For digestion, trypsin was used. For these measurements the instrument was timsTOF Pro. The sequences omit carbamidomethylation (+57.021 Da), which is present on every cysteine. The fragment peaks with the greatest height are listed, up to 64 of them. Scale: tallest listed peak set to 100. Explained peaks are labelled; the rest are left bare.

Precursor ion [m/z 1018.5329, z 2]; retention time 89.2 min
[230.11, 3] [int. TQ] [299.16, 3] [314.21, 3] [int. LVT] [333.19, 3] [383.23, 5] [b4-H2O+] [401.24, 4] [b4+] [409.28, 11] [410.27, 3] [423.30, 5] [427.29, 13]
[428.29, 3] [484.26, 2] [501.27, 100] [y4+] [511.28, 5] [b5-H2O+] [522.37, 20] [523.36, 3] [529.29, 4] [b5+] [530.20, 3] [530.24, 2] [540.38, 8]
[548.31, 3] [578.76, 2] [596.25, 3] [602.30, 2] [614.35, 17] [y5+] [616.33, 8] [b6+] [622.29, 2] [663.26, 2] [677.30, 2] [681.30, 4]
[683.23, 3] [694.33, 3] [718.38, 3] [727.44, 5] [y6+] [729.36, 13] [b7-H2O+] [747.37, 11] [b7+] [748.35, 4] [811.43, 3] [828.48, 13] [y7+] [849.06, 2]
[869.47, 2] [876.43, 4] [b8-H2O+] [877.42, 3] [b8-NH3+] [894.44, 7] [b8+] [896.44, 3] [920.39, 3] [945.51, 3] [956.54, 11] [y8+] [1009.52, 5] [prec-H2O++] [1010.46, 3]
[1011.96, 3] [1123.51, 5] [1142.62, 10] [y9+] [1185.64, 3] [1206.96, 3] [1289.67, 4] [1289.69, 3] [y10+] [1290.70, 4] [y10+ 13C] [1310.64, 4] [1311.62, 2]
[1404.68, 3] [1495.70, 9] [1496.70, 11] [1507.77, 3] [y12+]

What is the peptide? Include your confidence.
- SLVTQSMFWQTLLPEQK (0.99)